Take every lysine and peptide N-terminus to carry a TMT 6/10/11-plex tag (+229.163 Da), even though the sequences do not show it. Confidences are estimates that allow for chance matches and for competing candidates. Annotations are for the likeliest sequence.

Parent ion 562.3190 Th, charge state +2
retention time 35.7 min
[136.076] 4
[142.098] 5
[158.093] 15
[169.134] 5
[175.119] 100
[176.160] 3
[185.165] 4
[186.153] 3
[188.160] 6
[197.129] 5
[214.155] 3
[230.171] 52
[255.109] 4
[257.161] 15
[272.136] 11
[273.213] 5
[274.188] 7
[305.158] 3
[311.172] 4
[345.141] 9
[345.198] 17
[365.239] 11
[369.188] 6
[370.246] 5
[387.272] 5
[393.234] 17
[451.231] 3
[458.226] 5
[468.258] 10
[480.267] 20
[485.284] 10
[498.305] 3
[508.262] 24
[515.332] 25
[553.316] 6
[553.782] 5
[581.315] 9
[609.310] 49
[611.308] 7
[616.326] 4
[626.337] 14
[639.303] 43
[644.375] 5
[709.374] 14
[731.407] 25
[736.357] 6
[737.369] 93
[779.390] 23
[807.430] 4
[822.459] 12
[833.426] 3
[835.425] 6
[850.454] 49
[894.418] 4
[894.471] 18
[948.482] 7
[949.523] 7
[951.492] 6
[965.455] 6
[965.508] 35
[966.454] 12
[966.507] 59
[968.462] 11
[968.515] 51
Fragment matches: 175.119 is y1; 737.369 is b4; 230.171 is whole tag; 850.454 is b5; 609.310 is b3; 515.332 is y4; 731.407 is y6; 480.267 is b2; 393.234 is b1; 257.161 is y2-17; 158.093 is y1-17; 709.374 is a4; 822.459 is a5; 365.239 is a1; 345.141 is internal SEQ; 581.315 is a3; 949.523 is b6; 274.188 is y2; 553.316 is precursor-18^2; 370.246 is y3-17; 644.375 is y5; 387.272 is y3; 458.226 is internal SEQL; 136.076 is imm(Y); 833.426 is b5-17; 498.305 is y4-17
Rank 1: YSEQLVR
How sure: 99%
Modified residues: only the fixed ones
Chemical formula: C47[13C]4H83N12[15N]O15
Matched intensity: 56%
Taxon: Drosophila melanogaster
Residues the ladder does not order: none
Probable second peptide in the scan: DYMPVNR (2+), giving 485.284 is y4; 508.262 is b2; 616.326 is y5; 639.303 is b3; 736.357 is b4; 779.390 is y6; 835.425 is b5

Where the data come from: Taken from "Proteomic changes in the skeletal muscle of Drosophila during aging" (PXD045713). This sample is of Drosophila melanogaster origin. Sample details: run type: fraction series; strain: w1118; material: thorax (skeletal muscle), male; mixed conditions: age 1 week and 8 weeks; fraction: 12. Proteolysis: trypsin. Run on Orbitrap Fusion, fragmented with HCD.